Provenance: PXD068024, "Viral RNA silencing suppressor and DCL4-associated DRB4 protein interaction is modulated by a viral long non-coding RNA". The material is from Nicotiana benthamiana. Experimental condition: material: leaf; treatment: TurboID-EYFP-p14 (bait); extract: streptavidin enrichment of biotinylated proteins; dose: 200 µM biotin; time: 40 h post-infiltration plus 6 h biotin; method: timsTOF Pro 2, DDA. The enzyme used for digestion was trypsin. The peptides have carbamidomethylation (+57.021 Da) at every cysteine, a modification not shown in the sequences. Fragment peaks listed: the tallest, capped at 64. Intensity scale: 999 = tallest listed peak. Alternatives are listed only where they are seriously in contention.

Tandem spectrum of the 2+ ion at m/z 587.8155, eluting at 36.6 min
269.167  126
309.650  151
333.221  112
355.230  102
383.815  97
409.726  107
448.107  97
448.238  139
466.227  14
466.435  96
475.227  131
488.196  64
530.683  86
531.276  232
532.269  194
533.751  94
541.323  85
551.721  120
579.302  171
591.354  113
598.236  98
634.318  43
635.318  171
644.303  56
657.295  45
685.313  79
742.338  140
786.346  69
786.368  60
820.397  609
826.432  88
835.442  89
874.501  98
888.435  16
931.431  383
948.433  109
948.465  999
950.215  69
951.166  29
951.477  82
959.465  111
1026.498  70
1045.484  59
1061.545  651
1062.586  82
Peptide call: ILQWWDSVK, probability 99%
Modified residues: none
Matched intensity: 53%
Bond coverage: 5 of 8
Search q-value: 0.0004
Neutral mass: 1173.616 Da
Assigned peaks: 948.465 -> y7, 1061.545 -> y8, 820.397 -> y6, 931.431 -> y7-NH3, 531.276 -> y8++, 579.302 -> parent-NH3++, 448.238 -> y4, 355.230 -> b3, 541.323 -> b4, 488.196 -> int WWD, 634.318 -> y5, 466.227 -> y7-NH3++